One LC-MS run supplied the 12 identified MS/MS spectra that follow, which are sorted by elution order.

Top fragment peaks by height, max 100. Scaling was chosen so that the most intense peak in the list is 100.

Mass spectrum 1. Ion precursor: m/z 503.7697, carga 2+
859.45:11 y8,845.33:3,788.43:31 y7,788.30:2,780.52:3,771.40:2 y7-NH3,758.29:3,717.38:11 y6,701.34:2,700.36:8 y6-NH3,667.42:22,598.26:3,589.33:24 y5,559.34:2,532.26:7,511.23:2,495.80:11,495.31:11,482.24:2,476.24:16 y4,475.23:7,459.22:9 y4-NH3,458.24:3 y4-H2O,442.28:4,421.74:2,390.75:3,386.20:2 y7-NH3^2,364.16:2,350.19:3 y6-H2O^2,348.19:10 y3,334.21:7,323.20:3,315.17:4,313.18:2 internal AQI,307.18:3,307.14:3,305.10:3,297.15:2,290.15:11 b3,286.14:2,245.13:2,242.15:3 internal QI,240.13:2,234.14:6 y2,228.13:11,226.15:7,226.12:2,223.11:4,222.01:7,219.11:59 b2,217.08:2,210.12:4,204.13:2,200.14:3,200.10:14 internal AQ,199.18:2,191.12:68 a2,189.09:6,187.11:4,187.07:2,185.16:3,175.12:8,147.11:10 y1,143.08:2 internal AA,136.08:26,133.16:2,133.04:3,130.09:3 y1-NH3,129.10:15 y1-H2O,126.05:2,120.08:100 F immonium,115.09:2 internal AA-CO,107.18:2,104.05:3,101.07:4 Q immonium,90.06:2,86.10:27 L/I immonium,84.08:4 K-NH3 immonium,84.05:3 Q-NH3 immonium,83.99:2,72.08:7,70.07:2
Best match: FAAQIQNSK, 0.99

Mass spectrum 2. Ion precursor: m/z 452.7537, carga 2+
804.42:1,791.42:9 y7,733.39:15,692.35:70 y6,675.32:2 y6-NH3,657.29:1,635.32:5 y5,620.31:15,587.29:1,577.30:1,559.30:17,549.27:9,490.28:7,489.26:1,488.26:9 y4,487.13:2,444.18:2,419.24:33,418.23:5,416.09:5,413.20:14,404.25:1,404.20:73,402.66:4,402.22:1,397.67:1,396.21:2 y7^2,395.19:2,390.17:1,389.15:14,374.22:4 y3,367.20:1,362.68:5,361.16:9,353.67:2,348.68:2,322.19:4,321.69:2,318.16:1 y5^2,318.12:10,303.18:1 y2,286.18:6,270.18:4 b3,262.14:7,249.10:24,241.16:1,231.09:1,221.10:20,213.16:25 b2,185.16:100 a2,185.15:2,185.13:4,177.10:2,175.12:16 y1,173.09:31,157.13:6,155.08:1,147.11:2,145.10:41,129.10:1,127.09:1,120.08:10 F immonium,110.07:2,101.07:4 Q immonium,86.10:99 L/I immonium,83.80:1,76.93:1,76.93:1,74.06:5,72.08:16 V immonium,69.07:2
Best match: IVGFNAQR, 0.99

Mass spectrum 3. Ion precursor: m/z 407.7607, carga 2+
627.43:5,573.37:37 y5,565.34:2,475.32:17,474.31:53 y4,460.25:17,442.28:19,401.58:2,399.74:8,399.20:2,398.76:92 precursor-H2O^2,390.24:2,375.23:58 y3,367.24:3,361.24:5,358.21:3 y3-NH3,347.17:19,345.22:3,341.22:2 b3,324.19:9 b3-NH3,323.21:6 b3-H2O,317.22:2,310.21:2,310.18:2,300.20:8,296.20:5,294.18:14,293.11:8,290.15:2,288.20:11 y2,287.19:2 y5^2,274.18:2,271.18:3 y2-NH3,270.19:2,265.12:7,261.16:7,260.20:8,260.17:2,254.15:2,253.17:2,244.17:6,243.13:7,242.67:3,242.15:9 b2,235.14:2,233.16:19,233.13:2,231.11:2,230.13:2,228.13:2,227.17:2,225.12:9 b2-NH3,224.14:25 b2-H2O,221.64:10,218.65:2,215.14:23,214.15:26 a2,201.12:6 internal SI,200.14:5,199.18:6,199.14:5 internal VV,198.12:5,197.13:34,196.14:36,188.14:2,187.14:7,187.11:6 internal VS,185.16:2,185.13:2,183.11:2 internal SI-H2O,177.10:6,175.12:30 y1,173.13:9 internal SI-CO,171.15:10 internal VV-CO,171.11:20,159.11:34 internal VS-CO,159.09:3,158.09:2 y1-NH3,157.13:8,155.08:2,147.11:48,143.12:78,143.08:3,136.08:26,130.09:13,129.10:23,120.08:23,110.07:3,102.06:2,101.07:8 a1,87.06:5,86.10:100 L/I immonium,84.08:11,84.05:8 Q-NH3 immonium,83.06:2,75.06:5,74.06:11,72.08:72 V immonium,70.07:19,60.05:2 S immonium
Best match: QLVVSIR, 0.98

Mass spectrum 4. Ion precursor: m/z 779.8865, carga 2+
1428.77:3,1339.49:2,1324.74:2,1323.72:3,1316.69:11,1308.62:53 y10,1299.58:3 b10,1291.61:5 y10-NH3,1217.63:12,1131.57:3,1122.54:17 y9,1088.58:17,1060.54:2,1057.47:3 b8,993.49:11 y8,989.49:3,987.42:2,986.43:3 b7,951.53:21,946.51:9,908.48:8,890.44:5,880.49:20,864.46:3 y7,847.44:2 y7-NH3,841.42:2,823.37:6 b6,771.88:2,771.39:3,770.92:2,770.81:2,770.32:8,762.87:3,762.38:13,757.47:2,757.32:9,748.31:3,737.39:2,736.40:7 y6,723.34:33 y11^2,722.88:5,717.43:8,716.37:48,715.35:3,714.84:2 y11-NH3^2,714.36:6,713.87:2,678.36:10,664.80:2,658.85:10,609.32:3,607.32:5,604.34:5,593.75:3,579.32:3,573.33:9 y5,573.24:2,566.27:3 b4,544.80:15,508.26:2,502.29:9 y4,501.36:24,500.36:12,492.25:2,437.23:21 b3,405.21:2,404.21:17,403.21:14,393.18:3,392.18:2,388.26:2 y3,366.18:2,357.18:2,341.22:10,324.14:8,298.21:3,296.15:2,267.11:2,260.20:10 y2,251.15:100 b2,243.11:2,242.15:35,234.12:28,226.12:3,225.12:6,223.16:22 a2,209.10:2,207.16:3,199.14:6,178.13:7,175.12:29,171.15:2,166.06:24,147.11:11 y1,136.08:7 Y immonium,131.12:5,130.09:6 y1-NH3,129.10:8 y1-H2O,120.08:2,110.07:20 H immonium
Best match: LHWEEQYANQIK, 0.99
Another precursor seems to contribute: LQVEHAYINTITR/2 at m/z 779.43, with y1 175.12, b2 242.15, b3 341.22, y5 604.34, b5 607.32, b6 678.36, y6 717.43, b7 841.42, y7 880.49, y8 951.53, y9 1088.58, y10 1217.63, y11 1316.69

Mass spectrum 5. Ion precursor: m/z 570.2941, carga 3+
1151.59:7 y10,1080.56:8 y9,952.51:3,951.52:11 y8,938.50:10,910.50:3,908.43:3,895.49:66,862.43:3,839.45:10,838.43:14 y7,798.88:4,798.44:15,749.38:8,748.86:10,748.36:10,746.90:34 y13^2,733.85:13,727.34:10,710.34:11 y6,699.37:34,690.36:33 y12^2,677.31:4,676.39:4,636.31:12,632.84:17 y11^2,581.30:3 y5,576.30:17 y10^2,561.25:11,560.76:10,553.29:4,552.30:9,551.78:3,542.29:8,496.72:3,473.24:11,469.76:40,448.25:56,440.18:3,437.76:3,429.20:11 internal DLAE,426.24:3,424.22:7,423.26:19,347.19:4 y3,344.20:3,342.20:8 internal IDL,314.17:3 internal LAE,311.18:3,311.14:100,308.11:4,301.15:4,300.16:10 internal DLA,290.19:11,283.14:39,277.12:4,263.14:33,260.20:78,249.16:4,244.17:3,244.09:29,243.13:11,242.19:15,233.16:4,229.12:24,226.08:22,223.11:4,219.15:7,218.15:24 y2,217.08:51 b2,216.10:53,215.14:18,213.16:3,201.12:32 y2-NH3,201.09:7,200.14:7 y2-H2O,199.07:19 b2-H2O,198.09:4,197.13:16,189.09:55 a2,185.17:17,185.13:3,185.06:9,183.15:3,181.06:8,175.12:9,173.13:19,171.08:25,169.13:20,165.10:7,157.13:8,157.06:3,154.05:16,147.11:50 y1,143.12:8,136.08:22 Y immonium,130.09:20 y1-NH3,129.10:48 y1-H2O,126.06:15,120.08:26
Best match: SEIDLAEIKEAYEAK, 0.99

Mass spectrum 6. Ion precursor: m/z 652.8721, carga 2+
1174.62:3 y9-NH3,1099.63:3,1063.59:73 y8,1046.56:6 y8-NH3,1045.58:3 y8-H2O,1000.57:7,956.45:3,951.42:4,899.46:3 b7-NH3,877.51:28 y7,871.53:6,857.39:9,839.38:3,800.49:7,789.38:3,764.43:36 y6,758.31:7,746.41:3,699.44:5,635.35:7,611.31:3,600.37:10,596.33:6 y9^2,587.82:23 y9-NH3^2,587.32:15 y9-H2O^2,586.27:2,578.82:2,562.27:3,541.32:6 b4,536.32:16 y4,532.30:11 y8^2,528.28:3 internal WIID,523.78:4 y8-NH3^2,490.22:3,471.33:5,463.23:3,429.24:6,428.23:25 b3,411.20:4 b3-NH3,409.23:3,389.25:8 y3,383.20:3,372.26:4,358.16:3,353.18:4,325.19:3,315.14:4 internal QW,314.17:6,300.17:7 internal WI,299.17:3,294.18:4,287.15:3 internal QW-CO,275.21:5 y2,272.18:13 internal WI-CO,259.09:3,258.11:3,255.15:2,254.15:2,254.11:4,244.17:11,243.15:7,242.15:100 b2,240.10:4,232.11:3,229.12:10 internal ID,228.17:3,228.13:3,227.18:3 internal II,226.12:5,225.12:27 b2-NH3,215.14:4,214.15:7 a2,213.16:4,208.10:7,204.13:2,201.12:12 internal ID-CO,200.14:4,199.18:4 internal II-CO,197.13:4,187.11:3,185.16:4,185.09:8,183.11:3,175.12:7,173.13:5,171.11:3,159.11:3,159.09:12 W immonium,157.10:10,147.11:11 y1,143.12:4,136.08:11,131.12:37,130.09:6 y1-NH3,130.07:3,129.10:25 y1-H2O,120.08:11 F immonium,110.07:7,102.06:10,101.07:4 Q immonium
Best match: IQWIIDFNKK, 0.99

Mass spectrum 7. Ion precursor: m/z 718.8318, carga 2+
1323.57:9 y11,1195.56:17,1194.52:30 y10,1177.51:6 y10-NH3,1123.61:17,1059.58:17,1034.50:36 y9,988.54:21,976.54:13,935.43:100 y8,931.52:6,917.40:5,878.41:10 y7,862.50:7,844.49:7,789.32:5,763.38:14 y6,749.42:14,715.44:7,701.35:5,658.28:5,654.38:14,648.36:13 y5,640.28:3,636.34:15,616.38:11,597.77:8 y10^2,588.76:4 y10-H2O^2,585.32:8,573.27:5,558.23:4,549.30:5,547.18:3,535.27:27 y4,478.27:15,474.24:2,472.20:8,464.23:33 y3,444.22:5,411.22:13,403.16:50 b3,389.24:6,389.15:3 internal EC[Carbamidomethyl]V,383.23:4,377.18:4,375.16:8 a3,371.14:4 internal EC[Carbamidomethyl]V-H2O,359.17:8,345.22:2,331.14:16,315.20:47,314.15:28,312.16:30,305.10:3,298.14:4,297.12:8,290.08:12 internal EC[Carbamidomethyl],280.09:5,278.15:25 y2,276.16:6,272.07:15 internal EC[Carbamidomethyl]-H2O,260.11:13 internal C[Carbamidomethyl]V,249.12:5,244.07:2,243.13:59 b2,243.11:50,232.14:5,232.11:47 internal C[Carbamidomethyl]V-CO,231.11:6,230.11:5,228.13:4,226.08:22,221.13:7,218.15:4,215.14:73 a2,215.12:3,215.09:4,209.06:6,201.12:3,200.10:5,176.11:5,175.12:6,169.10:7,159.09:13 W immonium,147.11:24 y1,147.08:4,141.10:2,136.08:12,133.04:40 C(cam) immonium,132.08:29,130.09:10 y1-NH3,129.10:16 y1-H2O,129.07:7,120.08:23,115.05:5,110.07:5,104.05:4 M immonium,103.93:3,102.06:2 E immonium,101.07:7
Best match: IEC[Carbamidomethyl]VGDDIAWMK, 0.99

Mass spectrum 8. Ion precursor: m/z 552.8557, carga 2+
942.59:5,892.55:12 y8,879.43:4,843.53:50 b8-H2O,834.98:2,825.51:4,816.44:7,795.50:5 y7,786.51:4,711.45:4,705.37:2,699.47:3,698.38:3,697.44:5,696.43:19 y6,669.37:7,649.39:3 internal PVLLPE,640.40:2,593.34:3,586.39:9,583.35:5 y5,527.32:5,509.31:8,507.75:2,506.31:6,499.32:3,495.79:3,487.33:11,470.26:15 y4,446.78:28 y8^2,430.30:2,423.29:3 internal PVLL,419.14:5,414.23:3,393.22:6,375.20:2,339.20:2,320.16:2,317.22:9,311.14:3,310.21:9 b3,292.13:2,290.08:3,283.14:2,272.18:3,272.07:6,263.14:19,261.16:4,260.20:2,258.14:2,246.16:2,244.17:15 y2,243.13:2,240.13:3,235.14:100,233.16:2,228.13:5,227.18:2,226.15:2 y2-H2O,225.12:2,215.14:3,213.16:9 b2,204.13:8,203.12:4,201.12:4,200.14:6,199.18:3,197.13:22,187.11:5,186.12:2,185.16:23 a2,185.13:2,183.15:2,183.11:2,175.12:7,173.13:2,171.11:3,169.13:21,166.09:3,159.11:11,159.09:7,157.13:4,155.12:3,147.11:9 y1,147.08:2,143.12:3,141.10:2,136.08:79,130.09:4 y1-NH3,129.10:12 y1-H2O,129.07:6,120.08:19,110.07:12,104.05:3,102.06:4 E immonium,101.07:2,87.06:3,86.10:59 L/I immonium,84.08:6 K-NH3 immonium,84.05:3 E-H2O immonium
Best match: IVPVLLPEPK, 0.99

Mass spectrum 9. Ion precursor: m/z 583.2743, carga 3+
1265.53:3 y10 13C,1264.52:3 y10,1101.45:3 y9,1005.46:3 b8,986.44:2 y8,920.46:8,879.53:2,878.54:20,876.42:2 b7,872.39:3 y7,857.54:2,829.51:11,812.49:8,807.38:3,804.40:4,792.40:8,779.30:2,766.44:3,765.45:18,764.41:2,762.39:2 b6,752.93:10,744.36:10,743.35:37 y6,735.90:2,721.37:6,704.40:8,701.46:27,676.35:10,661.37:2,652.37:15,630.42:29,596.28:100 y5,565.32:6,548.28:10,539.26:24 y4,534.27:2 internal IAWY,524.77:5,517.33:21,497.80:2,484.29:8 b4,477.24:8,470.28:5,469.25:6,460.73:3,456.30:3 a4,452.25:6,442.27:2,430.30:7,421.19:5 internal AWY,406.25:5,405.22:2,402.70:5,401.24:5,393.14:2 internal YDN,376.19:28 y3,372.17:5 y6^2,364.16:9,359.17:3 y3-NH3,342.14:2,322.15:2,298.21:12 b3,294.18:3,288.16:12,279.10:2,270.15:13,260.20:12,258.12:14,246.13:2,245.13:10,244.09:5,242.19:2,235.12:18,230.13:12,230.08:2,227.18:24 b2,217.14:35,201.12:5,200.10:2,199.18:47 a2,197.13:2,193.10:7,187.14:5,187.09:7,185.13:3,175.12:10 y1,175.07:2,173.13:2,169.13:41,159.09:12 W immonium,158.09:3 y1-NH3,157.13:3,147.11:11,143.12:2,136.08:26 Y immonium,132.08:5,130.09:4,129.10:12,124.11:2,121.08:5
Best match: LIAWYDNEFGYSNR, 0.99
Another precursor seems to contribute: LMPHELAQQALSGILK/3 at m/z 583.66, with y1 147.11, b2 245.13, y2 260.20, y4 430.30, y5 517.33, y6 630.42, y7 701.46, b6 721.37, b7 792.40, y8 829.51, b8 920.46

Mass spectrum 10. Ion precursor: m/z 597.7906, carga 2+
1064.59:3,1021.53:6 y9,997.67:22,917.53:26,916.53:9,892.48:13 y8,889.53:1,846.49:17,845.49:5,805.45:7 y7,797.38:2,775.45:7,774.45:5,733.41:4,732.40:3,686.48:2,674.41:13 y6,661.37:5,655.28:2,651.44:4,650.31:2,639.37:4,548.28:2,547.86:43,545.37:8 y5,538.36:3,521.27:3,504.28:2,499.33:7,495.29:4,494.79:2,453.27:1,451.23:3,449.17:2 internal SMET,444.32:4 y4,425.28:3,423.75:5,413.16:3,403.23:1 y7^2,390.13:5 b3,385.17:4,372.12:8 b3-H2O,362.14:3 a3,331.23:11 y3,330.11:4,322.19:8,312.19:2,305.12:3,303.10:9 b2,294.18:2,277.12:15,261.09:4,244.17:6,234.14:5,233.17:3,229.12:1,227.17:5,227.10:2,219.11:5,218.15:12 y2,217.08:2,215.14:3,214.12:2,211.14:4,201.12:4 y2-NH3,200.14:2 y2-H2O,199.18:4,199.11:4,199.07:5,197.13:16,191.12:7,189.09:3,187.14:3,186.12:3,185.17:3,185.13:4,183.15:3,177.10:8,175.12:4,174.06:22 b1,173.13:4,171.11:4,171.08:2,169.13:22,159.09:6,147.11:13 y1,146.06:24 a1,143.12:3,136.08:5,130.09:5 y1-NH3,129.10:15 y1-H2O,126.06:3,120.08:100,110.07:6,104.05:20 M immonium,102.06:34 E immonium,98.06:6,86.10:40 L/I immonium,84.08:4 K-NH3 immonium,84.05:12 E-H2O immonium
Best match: [Acetyl]-MESMETILAK, 0.99

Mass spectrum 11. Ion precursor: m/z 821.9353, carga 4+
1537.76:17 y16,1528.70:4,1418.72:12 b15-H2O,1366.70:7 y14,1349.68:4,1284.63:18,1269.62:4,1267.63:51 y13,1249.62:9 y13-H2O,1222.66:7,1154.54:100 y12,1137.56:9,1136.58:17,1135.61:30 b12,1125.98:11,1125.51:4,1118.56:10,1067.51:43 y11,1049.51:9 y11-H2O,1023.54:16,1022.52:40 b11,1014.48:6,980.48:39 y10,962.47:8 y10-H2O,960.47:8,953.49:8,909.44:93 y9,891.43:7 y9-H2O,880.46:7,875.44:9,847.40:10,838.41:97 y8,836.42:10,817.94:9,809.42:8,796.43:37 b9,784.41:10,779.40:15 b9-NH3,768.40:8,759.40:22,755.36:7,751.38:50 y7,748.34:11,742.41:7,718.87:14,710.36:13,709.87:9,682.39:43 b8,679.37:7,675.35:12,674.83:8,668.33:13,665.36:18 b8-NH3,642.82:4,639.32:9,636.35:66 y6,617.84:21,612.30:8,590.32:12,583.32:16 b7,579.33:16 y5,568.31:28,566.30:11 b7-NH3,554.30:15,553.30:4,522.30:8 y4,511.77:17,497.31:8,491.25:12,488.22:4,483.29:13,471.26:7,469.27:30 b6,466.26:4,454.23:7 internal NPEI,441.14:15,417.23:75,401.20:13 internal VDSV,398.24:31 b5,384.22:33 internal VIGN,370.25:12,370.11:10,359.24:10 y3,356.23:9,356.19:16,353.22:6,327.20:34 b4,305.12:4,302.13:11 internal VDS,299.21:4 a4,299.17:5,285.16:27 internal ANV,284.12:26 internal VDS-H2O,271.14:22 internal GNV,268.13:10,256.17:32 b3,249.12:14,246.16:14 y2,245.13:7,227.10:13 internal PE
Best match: AALAAANVNPEIVDSVVIGNVISSAASDGGYLAR, 0.99

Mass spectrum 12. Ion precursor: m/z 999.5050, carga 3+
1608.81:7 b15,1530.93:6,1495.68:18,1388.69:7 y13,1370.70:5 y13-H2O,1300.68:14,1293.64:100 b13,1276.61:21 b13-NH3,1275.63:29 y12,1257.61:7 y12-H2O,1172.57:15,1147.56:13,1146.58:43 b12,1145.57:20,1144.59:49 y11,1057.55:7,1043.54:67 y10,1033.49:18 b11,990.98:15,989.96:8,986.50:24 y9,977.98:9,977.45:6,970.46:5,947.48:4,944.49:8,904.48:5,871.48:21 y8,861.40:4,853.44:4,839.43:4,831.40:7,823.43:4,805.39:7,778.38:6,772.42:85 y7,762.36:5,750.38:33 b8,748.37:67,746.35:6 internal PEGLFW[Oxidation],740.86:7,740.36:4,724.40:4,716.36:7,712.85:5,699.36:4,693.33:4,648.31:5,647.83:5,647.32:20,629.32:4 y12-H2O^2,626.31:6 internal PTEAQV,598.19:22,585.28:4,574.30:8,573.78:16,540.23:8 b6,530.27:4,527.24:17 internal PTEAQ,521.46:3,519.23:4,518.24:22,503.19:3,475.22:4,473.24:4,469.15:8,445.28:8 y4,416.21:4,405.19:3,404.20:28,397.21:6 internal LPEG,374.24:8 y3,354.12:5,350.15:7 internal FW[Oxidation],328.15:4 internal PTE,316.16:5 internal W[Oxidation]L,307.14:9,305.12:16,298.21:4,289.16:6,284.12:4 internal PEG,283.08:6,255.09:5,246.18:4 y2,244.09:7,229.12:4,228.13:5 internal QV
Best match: APGGQEPLPEGLFW[Oxidation]LLMTGDVPTEAQVK, 0.95

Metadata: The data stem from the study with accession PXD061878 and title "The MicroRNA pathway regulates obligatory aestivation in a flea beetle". Taxonomy: Psylliodes chrysocephalus. Enzyme used for proteolysis: trypsin. Fragmentation: HCD; instrument: Q Exactive.